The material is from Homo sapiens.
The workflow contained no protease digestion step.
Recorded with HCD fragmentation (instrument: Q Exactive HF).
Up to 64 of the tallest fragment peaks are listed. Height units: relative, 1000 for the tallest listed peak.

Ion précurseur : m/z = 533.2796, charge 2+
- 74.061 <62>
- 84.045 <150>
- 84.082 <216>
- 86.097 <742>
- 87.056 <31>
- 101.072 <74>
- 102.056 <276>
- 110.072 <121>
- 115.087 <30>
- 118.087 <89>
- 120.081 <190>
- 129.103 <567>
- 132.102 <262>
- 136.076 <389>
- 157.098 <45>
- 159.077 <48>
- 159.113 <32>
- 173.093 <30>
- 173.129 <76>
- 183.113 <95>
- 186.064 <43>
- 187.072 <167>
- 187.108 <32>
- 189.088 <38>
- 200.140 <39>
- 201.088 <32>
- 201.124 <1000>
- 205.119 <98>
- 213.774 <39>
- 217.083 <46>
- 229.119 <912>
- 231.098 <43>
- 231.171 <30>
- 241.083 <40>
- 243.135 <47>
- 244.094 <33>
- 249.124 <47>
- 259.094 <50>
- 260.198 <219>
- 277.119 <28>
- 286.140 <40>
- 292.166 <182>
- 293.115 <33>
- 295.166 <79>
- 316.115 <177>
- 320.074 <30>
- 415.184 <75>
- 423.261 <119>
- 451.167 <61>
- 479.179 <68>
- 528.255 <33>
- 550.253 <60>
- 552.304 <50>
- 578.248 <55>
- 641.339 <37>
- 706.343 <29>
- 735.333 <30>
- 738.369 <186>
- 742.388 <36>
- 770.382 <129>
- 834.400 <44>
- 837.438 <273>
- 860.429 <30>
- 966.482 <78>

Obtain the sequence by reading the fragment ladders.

The precursor ion at m/z 533.2796 carries charge 2+, so its neutral mass is 1064.545 Da.

y series, read from the C-terminus, beginning at water plus a proton (19.018):
y1 132.102: +113.084 = L/I
y2 260.198: +128.096 = K
y3 423.261: +163.063 = Y
y4 552.304: +129.043 = E
y ion 738.369: +186.065 = possibly W, or A + D, or E + G
y ion 837.438: +99.069 = V
y ion 966.482: +129.044 = E
MH+ - last y ion: 99.07 = V

That gives VEV<gap 186.065>EYKL; these steps do not settle the rest. Leu and Ile weigh the same, so both are written L.

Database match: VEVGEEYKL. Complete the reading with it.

186.065: GE, 186.064 by calculation
Whole peptide: calculated 1064.539 Da, measured 1064.545.

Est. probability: 99%
Assigned peaks: immonium E-H2O 84.045 | immonium K-NH3 84.082 | immonium L/I 86.097 | immonium E 102.056 | VG-CO internal 129.103 | y1+ 132.102 | immonium Y 136.076 | VG internal 157.098 | GE-CO internal 159.077 | GE internal 187.072 | a2+ 201.124 | b2+ 229.119 | EE-CO internal 231.098 | EE-H2O internal 241.083 | EE internal 259.094 | y2+ 260.198 | EVG internal 286.140 | YK internal 292.166 | EY internal 293.115 | GEE internal 316.115 | EVGE internal 415.184 | y3+ 423.261 | GEEY internal 479.179 | EEYK internal 550.253 | y4+ 552.304 | y6+ 738.369 | y7+ 837.438 | y8+ 966.482